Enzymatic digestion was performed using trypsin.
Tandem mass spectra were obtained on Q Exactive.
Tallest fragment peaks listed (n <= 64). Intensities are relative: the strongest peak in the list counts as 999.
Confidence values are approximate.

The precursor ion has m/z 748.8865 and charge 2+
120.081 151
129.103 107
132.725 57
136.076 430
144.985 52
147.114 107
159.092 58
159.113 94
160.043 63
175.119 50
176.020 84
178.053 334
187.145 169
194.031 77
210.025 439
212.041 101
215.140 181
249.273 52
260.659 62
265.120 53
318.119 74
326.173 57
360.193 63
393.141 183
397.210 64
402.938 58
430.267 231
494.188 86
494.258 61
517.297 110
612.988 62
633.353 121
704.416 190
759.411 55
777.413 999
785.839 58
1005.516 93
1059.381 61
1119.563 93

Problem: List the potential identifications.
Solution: LTYNDIPYSPSVK
Estimated probability: 99%

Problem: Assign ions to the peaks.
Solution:
y1-H2O 129.103
immonium Y 136.076
y1 147.114
a2 187.145
b2 215.140
internal TY 265.120
internal DIP 326.173
b3-H2O 360.193
internal YND 393.141
y4 430.267
internal TYND 494.188
y9-H2O 2+ 494.258
y5 517.297
y7-H2O 759.411
y7 777.413
y9 1005.516
y10 1119.563